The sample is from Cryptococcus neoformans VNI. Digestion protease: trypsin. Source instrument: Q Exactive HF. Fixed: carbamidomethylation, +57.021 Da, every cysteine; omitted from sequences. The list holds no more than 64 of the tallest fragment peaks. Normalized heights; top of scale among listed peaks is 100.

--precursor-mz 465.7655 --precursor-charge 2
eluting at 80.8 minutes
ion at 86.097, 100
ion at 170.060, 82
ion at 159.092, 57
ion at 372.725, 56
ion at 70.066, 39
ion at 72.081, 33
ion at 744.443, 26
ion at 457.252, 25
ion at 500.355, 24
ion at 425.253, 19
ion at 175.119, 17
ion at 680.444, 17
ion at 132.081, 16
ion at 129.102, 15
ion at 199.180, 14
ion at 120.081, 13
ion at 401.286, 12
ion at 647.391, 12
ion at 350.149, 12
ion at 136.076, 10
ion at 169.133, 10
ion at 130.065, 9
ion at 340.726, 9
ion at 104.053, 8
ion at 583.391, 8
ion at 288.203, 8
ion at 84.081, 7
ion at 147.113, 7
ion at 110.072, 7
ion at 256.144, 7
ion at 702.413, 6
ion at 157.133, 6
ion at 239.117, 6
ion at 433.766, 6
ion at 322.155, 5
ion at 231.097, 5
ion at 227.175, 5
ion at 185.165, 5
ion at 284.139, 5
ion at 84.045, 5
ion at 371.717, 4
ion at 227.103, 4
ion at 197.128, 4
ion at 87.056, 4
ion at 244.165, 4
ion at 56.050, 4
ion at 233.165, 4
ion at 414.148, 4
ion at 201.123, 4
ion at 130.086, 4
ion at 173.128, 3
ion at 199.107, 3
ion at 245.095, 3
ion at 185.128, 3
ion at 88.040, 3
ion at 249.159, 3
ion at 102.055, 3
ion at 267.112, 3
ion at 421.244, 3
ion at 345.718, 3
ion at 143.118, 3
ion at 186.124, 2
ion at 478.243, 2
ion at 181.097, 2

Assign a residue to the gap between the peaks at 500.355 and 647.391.
Subtraction gives 147.036, which matches the residue mass of methionine (M) with oxidation (147.035).

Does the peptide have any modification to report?
Yes. To report: oxidation on M3.

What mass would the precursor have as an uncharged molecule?
First m/z − 1.00728, then × 2: 929.516 Da.

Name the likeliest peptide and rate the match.
WPM(+15.99)VILR
Match probability: 99%

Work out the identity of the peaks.
175.119 (y1); 288.203 (y2); 401.286 (y3); 500.355 (y4); 647.391 (y5); 744.443 (y6); 372.725 (y6++); 284.139 (b2); 583.391 (y5-CH4SO); 680.444 (y6-CH4SO); 340.726 (y6-CH4SO++); 256.144 (a2); 433.766 (parent-CH4SO++); 457.252 (parent-NH3++); 199.180 (int. IL-CO); 227.175 (int. IL); 245.095 (int. PM(+15.99)); 70.066 (immonium P); 72.081 (immonium V); 86.097 (immonium L/I); 104.053 (immonium M); 159.092 (immonium W)

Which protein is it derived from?
Phosphoketolase (CNAG_06923, J9VR37), residues 294 to 300.

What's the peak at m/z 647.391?
The ion y5 accounts for m/z 647.391: the last 5 residues (MVILR), charge 1+.

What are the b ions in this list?
b2.